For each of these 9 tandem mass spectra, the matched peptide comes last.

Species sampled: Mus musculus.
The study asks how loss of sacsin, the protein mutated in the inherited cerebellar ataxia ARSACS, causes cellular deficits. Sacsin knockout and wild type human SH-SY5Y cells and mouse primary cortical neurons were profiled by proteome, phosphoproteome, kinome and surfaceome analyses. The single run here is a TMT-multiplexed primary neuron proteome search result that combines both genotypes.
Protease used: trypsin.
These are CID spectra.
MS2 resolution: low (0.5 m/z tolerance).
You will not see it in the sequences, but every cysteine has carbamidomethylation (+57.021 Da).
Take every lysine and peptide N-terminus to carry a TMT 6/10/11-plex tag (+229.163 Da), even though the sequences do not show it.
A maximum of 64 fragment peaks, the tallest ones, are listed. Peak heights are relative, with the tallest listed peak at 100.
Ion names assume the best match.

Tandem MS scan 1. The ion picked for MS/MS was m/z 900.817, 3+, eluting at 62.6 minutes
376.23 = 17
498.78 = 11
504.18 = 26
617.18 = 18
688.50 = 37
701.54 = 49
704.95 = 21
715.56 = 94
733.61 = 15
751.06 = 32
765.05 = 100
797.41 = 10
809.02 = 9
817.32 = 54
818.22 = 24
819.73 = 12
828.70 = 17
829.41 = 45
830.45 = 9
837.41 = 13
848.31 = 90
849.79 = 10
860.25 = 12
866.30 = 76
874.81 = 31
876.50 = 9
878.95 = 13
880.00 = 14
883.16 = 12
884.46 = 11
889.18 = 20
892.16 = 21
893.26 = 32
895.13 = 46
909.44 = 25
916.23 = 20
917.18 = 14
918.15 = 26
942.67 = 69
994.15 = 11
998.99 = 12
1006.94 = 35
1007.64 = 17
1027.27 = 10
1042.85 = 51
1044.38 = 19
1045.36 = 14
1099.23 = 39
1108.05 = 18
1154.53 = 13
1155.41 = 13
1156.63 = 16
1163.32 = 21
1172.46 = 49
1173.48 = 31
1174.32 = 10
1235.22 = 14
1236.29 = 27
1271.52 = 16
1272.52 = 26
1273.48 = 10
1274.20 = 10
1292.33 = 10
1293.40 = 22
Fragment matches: y1+ +K (376.23), y2+ +Q (504.18), y3+ +L (617.18), y4+ +A (688.50), y5+ +E (817.32), y6+ +V (916.23), y7+ +Q (1044.38), y8+ +Q (1172.46), y9+ +V (1271.52), y10++ +H (704.95), y11++ +G (733.61), y12++ +Q (797.41), y14++ +QL (918.15), b5+ (751.06), b6+ +D (866.30), b7+ +Q (994.15), b10+ +LQG (1292.33), b11++ +H (715.56), b12++ +V (765.05), b13++ +Q (829.41), b14++ +Q (893.26), b15++ +V (942.67), b16++ +E (1006.94), b17++ +A (1042.85), b18++ +L (1099.23), b19++ +Q (1163.32), b6-H2O+ (848.31), y5+ isotope (818.22), y6+ isotope (917.18), y7+ isotope (1045.36), y8+ isotope (1173.48)
Call: ASAYEDQLQGHVQQVEALQK 99%

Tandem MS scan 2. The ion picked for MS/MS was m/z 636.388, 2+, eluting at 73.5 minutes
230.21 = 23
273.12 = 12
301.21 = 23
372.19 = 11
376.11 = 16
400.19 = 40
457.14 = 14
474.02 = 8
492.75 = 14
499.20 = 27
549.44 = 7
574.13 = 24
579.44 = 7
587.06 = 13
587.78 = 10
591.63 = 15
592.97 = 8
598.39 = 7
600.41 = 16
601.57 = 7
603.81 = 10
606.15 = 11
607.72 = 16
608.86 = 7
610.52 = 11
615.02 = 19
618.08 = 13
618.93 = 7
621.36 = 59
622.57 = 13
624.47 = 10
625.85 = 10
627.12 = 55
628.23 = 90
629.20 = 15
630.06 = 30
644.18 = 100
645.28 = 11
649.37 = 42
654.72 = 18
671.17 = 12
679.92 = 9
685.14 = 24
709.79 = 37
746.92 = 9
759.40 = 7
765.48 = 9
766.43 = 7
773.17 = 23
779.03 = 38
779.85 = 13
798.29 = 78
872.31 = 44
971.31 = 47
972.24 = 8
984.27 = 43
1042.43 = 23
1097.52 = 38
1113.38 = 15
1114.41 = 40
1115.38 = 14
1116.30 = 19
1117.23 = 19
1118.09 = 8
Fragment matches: y3+ +WLR (474.02), y4+ +L (587.06), y5+ +G (644.18), y6+ +E (773.17), y7+ +V (872.31), y8+ +V (971.31), b1+ +A (301.21), b2+ +V (400.19), b3+ +V (499.20), b4+ +E (628.23), b5+ +G (685.14), b6+ +L (798.29), b7+ +W (984.27), b8+ +L (1097.52), y3-NH3+ (457.14), a1+ (273.12), a2+ (372.19), parent-H2O++ (627.12), b4+ isotope (629.20), y5+ isotope (645.28), y8+ isotope (972.24)
Call: AVVEGLWLR 99%

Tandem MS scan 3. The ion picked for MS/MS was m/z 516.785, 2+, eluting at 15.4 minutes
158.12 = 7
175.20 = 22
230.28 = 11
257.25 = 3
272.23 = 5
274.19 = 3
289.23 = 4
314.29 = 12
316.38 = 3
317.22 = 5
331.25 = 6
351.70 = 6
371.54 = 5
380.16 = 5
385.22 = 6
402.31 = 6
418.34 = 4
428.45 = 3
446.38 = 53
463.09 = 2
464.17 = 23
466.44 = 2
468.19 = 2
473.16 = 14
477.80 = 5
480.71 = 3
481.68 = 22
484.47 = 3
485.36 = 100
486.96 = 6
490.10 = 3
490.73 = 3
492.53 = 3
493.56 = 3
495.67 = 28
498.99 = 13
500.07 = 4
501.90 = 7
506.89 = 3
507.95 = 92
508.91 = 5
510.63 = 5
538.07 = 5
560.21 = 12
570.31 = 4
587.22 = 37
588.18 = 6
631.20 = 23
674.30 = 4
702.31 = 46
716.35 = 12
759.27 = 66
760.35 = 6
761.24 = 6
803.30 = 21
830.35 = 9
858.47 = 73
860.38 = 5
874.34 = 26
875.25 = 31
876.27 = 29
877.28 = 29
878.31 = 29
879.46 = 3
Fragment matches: y1+ +R (175.20), y2+ +V (274.19), y3+ +G (331.25), y4+ +A (402.31), y5+ +A (473.16), y6+ +N (587.22), y7+ +E (716.35), b1+ +S (317.22), b2+ +E (446.38), b3+ +N (560.21), b4+ +A (631.20), b5+ +A (702.31), b6+ +G (759.27), b7+ +V (858.47), y1-NH3+ (158.12), y4-NH3+ (385.22), y6-NH3+ (570.31), a1+ (289.23), a7+ (830.35), parent-H2O++ (507.95), y6+ isotope (588.18), b6+ isotope (760.35)
Call: SENAAGVR 99%

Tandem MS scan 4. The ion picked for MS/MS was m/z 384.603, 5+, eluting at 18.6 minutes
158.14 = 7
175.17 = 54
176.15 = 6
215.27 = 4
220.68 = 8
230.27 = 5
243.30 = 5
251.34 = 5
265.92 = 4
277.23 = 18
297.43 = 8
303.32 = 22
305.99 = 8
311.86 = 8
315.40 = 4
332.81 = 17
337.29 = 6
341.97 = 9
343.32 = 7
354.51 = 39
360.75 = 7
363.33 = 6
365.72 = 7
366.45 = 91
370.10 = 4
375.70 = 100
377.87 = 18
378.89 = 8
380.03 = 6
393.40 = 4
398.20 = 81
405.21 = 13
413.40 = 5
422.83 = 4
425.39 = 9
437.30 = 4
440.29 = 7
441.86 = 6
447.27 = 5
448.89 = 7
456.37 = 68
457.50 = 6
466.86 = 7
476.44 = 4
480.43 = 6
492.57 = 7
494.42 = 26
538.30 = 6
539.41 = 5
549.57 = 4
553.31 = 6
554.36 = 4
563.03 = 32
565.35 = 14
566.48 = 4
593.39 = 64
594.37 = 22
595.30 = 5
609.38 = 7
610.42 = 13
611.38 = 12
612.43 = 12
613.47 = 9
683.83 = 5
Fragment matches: y1+ +R (175.17), y2+ +Q (303.32), y3+ +H (440.29), y4+ +L (553.31), y4++ (277.23), y5++ +E (341.97), y6++ +L (398.20), b6++ (494.42), b7++ +H (563.03), b7+++ (375.70), b9+++ +LE (456.37), b8-H2O++ (610.42)
Call: SQERPCHLELHQR 99%

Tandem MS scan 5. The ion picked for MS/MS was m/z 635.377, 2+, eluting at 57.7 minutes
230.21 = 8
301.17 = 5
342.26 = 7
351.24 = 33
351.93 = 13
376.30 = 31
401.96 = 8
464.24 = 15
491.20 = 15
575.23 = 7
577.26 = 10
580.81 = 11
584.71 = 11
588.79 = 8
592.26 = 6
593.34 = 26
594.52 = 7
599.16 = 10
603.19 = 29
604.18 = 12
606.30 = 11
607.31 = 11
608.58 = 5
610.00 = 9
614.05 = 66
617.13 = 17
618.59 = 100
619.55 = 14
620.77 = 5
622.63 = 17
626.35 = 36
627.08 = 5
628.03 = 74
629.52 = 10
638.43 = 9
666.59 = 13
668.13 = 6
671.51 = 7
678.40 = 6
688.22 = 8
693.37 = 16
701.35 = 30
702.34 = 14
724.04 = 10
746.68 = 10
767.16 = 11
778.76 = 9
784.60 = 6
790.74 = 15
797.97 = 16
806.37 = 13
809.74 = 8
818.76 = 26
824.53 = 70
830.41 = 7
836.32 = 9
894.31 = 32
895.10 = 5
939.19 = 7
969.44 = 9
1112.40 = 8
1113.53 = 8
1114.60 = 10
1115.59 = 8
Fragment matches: y1+ +K (376.30), y2+ +D (491.20), y3+ +T (592.26), y4+ +T (693.37), y5+ +L (806.37), y6+ +Y (969.44), b1+ +A (301.17), b2+ +Y (464.24), b3+ +L (577.26), b4+ +T (678.40), b6+ +TD (894.31), y3-NH3+ (575.23), parent-H2O++ (626.35)
Call: AYLTTDK 90%

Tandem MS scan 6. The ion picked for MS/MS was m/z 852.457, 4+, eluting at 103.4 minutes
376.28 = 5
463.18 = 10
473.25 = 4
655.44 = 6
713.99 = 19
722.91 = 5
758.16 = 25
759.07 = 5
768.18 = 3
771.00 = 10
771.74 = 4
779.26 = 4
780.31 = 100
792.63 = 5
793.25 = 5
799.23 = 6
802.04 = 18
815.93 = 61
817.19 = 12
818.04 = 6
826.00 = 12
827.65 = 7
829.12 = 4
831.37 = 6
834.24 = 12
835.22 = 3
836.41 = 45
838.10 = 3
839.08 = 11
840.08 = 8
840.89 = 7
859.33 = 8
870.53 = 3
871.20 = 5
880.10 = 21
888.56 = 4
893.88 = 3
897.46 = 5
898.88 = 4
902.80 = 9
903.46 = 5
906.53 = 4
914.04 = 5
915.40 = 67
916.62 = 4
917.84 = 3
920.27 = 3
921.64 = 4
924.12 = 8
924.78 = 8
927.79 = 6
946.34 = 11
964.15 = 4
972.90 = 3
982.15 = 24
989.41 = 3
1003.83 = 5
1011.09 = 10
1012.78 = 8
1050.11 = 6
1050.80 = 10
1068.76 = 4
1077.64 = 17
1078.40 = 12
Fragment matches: y1+ +K (376.28), y2+ +S (463.18), y14++ (780.31), y15++ +A (815.93), y16++ +S (859.33), y17++ +S (902.80), y18++ +S (946.34), y19++ +A (982.15), b16++ (802.04), b19++ +SSA (924.78), b17-H2O++ (836.41), b18-H2O++ (880.10), b19-H2O++ (915.40), b21-H2O++ (1012.78)
Call: VLAALAASTGSSSVASSSAPPAASSGQATTQSK 90%

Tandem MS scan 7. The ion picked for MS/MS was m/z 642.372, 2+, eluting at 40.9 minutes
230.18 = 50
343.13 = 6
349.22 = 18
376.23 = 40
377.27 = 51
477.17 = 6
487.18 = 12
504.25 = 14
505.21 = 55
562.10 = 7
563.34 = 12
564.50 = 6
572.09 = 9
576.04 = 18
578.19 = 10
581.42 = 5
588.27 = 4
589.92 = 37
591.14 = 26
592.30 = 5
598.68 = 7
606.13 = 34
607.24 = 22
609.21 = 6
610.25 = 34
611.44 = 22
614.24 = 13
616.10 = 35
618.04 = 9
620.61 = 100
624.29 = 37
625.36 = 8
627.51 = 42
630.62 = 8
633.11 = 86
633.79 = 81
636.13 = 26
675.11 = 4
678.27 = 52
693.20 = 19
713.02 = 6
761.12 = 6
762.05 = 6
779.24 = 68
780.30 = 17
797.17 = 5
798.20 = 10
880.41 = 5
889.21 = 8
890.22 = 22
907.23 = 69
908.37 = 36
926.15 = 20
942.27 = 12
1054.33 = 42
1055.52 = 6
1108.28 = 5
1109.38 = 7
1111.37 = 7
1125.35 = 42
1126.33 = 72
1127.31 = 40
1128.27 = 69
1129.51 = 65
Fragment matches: y1+ +K (376.23), y2+ +Q (504.25), y4+ +SS (678.27), y5+ +T (779.24), y6+ +Q (907.23), b1+ +F (377.27), b2+ +Q (505.21), b3+ +T (606.13), b4+ +S (693.20), b3-H2O+ (588.27), b4-H2O+ (675.11), a1+ (349.22), a2+ (477.17), a3+ (578.19), a6+ (880.41), b2-H2O+ or y2-NH3+ (487.18), b6-H2O+ or y6-NH3+ (890.22), parent-H2O++ (633.11)
Call: FQTSSQK 98%

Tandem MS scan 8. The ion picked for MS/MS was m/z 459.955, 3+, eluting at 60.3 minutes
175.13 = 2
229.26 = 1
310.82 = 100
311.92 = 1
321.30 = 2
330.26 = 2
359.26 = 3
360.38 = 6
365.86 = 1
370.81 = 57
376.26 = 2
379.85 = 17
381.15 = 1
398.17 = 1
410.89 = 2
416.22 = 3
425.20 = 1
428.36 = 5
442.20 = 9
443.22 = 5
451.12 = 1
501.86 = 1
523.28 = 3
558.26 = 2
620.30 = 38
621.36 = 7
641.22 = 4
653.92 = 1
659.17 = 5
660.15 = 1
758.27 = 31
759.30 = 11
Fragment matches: y1+ +K (376.26), y2+ +F (523.28), y3+ +P (620.30), y3++ (310.82), y4++ +V (360.38), b4+ (659.17), b4++ (330.26), b5+ +V (758.27), b5++ (379.85), b6++ +P (428.36), y1-NH3+ (359.26), b4-H2O+ (641.22), b4-H2O++ (321.30), b5-H2O++ (370.81), y3+ isotope (621.36), b4+ isotope (660.15), b5+ isotope (759.30)
Call: NTITVPFK 99%

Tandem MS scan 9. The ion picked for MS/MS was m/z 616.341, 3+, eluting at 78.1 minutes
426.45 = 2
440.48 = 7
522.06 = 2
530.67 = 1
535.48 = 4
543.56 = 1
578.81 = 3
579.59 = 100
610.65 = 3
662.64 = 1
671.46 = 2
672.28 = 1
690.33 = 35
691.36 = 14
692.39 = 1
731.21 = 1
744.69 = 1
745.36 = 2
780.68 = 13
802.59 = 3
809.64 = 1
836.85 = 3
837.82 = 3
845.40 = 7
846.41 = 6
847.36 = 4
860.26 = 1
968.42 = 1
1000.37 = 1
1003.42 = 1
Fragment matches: y6+ (690.33), b3++ +KYE (440.48), b4++ +Y (522.06), b5++ +D (579.59), b9++ (780.68), b10++ +I (836.85), parent-H2O+++ (610.65), y6+ isotope (691.36)
Call: KYEYDPSFAIR 99%